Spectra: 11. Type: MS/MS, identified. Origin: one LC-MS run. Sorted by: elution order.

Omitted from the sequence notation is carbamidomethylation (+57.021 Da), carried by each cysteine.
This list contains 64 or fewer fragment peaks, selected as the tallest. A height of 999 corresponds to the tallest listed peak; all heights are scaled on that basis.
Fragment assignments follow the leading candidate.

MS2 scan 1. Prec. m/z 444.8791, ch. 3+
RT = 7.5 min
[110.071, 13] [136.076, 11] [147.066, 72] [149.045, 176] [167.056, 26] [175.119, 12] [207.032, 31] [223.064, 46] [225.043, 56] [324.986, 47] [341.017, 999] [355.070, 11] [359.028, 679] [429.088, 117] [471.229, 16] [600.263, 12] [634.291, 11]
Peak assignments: 175.119 (y1), 600.263 (y4), 471.229 (b4), 634.291 (b5), 110.071 (H immonium), 136.076 (Y immonium)
Candidate sequences: {"RDQAYVCHQR": "strong, 90%"}

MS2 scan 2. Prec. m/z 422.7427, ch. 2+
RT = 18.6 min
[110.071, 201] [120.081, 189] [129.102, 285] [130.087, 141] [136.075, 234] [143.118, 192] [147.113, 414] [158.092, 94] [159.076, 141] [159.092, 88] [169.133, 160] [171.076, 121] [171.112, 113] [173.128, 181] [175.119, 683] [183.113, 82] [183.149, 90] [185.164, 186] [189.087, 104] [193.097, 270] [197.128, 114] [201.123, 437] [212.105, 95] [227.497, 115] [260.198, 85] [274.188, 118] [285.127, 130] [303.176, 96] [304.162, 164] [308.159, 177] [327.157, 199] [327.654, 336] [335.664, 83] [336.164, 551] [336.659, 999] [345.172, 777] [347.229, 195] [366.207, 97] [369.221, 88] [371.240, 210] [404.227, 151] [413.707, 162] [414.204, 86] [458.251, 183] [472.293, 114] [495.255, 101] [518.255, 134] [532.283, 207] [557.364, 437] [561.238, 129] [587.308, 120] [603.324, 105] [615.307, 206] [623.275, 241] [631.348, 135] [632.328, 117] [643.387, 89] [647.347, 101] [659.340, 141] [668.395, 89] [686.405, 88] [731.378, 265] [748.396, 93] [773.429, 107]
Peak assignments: 147.113 (y1), 260.198 (y2), 347.229 (y3), 557.364 (y5), 686.405 (y6), 773.429 (y7), 159.076 (b2), 129.102 (y1-H2O), 130.087 (y1-NH3), 668.395 (y6-H2O)
Candidate sequences: {"ASEPISLK": "strong, 90%"}

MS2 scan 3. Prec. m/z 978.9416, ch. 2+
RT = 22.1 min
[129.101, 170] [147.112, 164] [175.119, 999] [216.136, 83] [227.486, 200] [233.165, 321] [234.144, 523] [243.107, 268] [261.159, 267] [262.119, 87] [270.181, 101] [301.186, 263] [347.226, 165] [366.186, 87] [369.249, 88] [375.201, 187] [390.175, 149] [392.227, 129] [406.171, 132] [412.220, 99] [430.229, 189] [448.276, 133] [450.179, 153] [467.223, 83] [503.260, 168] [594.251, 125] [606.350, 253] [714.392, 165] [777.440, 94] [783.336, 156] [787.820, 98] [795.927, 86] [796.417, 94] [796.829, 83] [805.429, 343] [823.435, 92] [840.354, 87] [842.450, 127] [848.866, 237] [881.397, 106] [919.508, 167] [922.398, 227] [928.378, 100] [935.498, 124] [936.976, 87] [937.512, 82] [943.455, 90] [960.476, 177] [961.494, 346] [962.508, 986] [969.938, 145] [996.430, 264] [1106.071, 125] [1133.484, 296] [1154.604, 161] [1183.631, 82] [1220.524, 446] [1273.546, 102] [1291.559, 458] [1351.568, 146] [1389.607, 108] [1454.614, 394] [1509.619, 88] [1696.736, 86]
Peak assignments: 147.112 (y1), 234.144 (y2), 347.226 (y3), 448.276 (y4), 606.350 (y6), 881.397 (y8), 996.430 (y9), 1133.484 (y10), 1220.524 (y11), 1291.559 (y12), 1454.614 (y13), 1696.736 (y15), 848.866 (y15 2+), 922.398 (y16 2+), 261.159 (b2), 375.201 (b3), 503.260 (b4), 1509.619 (b13), 129.101 (y1-H2O), 216.136 (y2-H2O), 1273.546 (y12-H2O), 783.336 (y14-NH3 2+), 840.354 (y15-NH3 2+), 943.455 (b8-H2O), 796.829 (b14-H2O 2+), 233.165 (a2), 969.938 (prec-H2O 2+), 243.107 (internal NQ), 262.119 (internal FN), 390.175 (internal FNQ), 406.171 (internal NQY)
Candidate sequences: {"IFNQYASHDCDGTTLSK": "very strong, 99%"}

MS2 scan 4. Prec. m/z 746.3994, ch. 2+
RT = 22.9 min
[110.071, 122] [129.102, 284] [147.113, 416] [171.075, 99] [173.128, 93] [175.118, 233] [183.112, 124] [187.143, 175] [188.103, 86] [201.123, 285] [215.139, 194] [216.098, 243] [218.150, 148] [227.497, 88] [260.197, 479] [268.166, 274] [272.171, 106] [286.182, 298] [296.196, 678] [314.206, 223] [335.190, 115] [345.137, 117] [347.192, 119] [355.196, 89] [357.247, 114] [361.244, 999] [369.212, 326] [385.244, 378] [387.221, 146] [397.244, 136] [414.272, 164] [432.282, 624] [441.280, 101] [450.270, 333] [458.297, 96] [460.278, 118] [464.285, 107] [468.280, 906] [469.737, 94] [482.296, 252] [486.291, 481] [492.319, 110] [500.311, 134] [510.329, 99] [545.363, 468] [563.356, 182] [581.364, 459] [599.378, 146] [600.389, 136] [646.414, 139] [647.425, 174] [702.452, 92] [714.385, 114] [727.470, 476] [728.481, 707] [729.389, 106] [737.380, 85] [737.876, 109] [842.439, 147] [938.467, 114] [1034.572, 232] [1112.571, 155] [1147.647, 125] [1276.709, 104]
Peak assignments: 147.113 (y1), 335.190 (y3), 1034.572 (y9), 1147.647 (y10), 1276.709 (y11), 216.098 (b2), 345.137 (b3), 129.102 (y1-H2O), 188.103 (a2), 737.380 (prec-H2O 2+), 737.876 (prec-NH3 2+)
Candidate sequences: {"NTELSKEELLSTK": "strong, 90%"}

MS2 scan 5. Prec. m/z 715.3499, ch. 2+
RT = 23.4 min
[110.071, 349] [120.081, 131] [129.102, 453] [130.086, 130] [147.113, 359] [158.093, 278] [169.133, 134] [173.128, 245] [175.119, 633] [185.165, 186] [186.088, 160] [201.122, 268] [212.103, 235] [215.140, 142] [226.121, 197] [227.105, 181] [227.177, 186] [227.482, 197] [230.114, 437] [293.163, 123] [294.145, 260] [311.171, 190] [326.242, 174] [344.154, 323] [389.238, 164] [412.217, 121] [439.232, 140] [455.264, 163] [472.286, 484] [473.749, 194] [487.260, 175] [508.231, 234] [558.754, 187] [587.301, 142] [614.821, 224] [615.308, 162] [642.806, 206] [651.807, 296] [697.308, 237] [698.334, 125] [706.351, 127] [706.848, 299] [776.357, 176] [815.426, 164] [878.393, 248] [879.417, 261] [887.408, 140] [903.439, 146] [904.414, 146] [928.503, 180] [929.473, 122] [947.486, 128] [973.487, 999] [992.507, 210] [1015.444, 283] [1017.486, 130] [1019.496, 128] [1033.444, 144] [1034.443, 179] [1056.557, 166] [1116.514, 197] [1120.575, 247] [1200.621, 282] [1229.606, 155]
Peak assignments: 147.113 (y1), 878.393 (y7), 1015.444 (y8), 508.231 (y8 2+), 1116.514 (y9), 558.754 (y9 2+), 1229.606 (y10), 201.122 (b2), 129.102 (y1-H2O), 130.086 (y1-NH3), 173.128 (a2), 706.351 (prec-H2O 2+), 706.848 (prec-NH3 2+), 110.071 (H immonium)
Candidate sequences: {"VTLTHEEEACLK": "strong, 90%"}

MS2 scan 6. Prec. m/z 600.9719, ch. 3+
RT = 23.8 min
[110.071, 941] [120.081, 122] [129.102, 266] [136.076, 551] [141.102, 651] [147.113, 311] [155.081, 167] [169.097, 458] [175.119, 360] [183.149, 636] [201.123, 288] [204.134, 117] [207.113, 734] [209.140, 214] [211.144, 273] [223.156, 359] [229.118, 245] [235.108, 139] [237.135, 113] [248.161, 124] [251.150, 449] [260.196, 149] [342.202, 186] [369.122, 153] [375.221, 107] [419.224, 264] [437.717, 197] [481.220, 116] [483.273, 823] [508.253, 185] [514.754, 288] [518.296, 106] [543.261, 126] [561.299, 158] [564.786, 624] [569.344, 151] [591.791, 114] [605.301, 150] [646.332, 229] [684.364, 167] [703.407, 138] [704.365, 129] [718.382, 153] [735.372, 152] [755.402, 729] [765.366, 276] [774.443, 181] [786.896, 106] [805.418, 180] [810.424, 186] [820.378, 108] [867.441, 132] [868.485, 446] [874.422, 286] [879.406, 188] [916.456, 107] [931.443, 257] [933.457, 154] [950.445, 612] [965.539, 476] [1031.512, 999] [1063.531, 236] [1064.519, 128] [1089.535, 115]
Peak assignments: 147.113 (y1), 931.443 (y9), 786.896 (y15 2+), 229.118 (b2), 342.202 (b3), 129.102 (y1-H2O), 201.123 (a2)
Candidate sequences: {"VELDGKLDQDDAAVNAK": "strong, 90%"}
Likely co-fragmented peptide: AYPLADAHLTK, 2+, precursor 600.32. Ions: 235.108 (b2), 248.161 (y2), 569.344 (y5), 684.364 (y6), 755.402 (y7), 868.485 (y8), 965.539 (y9)

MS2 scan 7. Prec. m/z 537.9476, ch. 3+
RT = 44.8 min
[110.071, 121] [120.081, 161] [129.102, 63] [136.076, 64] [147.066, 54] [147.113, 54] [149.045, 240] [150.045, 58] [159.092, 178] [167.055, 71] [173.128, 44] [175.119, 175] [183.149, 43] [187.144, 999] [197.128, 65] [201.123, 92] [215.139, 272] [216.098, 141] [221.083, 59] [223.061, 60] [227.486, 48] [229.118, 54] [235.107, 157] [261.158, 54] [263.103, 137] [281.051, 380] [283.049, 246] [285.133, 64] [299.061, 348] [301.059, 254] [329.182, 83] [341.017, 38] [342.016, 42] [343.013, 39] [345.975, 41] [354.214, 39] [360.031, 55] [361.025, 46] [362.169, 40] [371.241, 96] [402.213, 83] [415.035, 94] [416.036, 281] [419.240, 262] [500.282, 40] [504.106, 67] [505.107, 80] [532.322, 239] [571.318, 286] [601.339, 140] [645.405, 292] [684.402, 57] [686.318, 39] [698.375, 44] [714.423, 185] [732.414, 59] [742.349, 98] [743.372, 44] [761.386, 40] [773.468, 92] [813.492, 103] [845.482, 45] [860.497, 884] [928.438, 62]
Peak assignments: 175.119 (y1), 371.241 (y3), 500.282 (y4), 571.318 (y5), 684.402 (y6), 285.133 (b2), 742.349 (b7), 928.438 (b8), 354.214 (y3-NH3), 110.071 (H immonium), 120.081 (F immonium), 159.092 (W immonium)
Candidate sequences: {"FHLASADWIAEPVR": "very strong, 99%"}

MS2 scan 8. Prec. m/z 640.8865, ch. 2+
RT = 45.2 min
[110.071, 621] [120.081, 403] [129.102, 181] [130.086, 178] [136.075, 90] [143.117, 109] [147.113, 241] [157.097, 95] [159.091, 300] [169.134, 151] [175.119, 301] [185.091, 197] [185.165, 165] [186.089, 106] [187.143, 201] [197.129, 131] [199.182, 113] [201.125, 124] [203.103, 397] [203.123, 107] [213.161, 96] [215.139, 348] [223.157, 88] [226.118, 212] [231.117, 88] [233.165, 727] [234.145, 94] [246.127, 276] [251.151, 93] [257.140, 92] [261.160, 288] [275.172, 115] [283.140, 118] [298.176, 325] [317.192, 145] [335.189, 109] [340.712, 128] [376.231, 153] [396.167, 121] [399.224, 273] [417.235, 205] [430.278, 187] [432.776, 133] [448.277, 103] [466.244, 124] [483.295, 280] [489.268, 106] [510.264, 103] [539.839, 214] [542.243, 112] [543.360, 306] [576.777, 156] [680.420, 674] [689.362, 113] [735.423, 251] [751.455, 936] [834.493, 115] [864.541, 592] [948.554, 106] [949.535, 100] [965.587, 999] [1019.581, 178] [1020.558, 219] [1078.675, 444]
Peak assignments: 175.119 (y1), 317.192 (y3), 430.278 (y4), 543.360 (y5), 680.420 (y6), 340.712 (y6 2+), 751.455 (y7), 376.231 (y7 2+), 864.541 (y8), 432.776 (y8 2+), 965.587 (y9), 483.295 (y9 2+), 1078.675 (y10), 539.839 (y10 2+), 203.103 (b2), 417.235 (b4), 948.554 (y9-NH3), 185.091 (b2-H2O), 298.176 (b3-H2O), 399.224 (b4-H2O), 187.143 (internal TI-CO), 197.129 (internal TI-H2O), 215.139 (internal TI), 223.157 (internal HL-CO), 251.151 (internal HL), 110.071 (H immonium)
Candidate sequences: {"TTITLAHLLAAR": "very strong, 99%"}

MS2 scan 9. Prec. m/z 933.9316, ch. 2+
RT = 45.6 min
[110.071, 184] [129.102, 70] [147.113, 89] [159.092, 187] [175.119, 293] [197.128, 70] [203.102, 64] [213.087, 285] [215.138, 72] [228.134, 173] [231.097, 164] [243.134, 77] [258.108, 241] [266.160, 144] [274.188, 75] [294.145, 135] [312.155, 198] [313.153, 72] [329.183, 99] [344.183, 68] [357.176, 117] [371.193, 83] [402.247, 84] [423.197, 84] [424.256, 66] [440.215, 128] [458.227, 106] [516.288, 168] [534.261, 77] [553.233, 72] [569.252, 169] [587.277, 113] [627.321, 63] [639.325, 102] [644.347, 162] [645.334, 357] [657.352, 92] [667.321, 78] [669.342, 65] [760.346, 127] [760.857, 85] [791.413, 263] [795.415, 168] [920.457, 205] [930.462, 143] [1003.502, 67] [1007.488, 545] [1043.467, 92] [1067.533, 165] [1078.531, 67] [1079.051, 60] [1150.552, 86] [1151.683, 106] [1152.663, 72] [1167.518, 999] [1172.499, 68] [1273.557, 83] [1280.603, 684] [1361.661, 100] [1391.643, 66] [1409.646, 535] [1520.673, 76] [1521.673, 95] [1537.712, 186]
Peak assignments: 175.119 (y1), 274.188 (y2), 402.247 (y3), 516.288 (y4), 644.347 (y5), 791.413 (y6), 920.457 (y7), 1007.488 (y8), 1167.518 (y9), 1280.603 (y10), 1409.646 (y11), 1537.712 (y12), 231.097 (b2), 458.227 (b4), 627.321 (y5-NH3), 1391.643 (y11-H2O), 1520.673 (y12-NH3), 760.346 (y12-H2O 2+), 213.087 (b2-H2O), 312.155 (b3-H2O), 440.215 (b4-H2O), 569.252 (b5-H2O), 203.102 (a2), 215.138 (internal EL-CO), 228.134 (internal VQ), 243.134 (internal EL), 258.108 (internal QE), 329.183 (internal TVQ), 357.176 (internal VQE), 371.193 (internal QEL), 1521.673 (y12-NH3 M+1)
Candidate sequences: {"ETVQELCSEFQNQVR": "very strong, 99%"}

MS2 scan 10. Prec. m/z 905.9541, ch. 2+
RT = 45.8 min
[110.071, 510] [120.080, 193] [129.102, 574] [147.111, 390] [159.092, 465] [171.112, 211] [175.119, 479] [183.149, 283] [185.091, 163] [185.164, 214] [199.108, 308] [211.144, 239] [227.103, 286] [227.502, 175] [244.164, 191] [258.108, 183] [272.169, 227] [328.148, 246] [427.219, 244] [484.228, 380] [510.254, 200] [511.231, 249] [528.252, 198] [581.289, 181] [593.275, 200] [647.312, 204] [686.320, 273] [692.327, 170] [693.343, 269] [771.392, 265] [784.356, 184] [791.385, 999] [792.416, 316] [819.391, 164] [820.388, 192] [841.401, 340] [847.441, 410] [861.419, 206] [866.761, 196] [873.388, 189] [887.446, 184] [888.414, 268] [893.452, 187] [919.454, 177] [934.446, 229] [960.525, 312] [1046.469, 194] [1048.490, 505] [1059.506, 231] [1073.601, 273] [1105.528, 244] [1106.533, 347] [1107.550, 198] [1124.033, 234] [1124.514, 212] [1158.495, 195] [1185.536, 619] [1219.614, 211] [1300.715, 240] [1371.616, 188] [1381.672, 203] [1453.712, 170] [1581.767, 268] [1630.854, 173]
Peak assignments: 147.111 (y1), 511.231 (y4), 771.392 (y6), 934.446 (y7), 1048.490 (y8), 1185.536 (y9), 593.275 (y9 2+), 1371.616 (y10), 686.320 (y10 2+), 1581.767 (y12), 791.385 (y12 2+), 129.102 (y1-H2O), 110.071 (H immonium), 120.080 (F immonium), 159.092 (W immonium)
Candidate sequences: {"TKPLWHNYFLCGFK": "very strong, 99%"}

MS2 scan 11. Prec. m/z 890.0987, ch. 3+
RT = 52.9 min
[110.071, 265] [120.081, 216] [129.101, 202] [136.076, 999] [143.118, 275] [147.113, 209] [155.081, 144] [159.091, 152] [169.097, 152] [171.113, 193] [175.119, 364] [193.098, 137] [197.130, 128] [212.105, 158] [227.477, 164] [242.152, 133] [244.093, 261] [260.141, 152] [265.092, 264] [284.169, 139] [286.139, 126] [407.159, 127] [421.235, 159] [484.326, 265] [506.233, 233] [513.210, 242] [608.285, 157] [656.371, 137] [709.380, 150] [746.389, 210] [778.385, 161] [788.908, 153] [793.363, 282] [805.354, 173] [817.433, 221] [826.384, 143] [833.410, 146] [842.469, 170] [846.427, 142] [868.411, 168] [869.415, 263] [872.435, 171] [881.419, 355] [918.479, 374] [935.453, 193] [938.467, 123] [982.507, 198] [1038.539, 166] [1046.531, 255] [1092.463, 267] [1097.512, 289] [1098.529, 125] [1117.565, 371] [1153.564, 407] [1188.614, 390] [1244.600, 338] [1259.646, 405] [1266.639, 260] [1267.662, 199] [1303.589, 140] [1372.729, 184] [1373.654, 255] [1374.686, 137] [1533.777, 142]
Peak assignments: 147.113 (y1), 284.169 (y2), 421.235 (y3), 778.385 (y6), 1038.539 (y8), 1153.564 (y9), 1266.639 (y10), 788.908 (y14 2+), 846.427 (y15 2+), 938.467 (y17 2+), 793.363 (b7), 1092.463 (b10), 1303.589 (b13), 129.101 (y1-H2O), 881.419 (y16-NH3 2+), 260.141 (a2), 212.105 (internal PGG), 506.233 (internal PDHGV), 110.071 (H immonium), 120.081 (F immonium), 159.091 (W immonium)
Candidate sequences: {"TWPDHGVPSDPGGVLDFLEEVHHK": "strong, 90%"}

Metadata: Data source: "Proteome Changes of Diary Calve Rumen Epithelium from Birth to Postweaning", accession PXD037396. Derived from Bos taurus. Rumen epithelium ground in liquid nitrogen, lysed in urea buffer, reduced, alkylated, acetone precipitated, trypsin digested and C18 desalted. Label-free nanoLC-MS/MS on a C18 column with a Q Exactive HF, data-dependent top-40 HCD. Sample conditions: strain: Holstein; material: rumen epithelium. Proteins were digested with trypsin. Fragment spectra were generated by HCD and measured on Q Exactive HF.